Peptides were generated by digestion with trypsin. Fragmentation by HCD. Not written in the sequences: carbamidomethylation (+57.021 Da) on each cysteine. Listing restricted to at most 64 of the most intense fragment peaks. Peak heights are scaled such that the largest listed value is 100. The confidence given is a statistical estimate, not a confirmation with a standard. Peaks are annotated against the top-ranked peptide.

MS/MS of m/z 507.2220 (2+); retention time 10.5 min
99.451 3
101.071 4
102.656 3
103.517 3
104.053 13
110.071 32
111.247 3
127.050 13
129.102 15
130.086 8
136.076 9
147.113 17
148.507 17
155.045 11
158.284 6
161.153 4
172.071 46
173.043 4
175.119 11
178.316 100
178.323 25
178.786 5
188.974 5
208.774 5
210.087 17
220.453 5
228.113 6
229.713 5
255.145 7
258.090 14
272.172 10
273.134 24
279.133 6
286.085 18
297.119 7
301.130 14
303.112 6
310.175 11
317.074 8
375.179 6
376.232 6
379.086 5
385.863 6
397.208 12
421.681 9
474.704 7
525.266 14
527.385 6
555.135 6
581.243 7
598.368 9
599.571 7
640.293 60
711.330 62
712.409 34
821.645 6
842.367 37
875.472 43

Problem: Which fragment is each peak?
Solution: 101.071 immonium Q, 104.053 immonium M, 129.102 y1-H2O, 130.086 y1-NH3, 136.076 immonium Y, 147.113 y1, 155.045 b2-NH3, 172.071 b2, 286.085 b3-NH3, 303.112 b3, 310.175 y2, 397.208 y3, 525.266 y4, 640.293 y5, 711.330 y6, 842.367 y7

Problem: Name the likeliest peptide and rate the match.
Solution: GNMADQSYK, 99%

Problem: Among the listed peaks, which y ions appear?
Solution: y1, y2, y3, y4, y5, y6 and y7.